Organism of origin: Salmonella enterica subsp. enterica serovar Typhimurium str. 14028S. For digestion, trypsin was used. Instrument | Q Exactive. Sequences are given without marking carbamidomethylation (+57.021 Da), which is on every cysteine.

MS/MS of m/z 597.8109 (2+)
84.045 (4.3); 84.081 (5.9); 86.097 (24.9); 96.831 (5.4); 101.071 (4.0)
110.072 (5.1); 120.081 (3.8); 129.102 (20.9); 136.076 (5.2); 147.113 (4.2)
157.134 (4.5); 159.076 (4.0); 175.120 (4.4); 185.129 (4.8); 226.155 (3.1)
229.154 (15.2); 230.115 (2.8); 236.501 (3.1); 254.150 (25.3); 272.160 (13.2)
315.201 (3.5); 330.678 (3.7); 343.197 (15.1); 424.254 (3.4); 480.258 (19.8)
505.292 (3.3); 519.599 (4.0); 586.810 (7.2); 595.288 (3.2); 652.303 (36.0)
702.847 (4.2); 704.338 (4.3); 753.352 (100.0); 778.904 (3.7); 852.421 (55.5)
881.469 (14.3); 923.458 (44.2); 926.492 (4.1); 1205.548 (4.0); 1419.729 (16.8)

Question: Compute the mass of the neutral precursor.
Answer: Computed: 1193.607 Da. Method: (m/z − 1.00728) × 2.

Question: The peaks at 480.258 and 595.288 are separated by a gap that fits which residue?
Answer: A residue mass of 115.027, that of aspartate (D), matches the observed gap of 115.030.

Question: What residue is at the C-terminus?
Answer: Arginine [R].

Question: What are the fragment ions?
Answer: 175.120 (y(1) +R); 480.258 (y(4) +AFS); 595.288 (y(5) +D); 652.303 (y(6) +G); 753.352 (y(7) +T); 852.421 (y(8) +V); 923.458 (y(9) +A); 159.076 (b(2) +GT); 272.160 (b(3) +L); 343.197 (b(4) +A); 254.150 (b(3)-H2O); 424.254 (b(5)-H2O); 315.201 (a(4)); 157.134 (internal LA-CO); 185.129 (internal LA); 86.097 (immonium L/I); 120.081 (immonium F)

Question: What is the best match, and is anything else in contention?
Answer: GTLAVTGDAFSR (confidence 99%)

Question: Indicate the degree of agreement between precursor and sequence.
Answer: The deviation from the calculated m/z of 597.8093 is +2.7 ppm.

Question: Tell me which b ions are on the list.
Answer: b2, b3 and b4.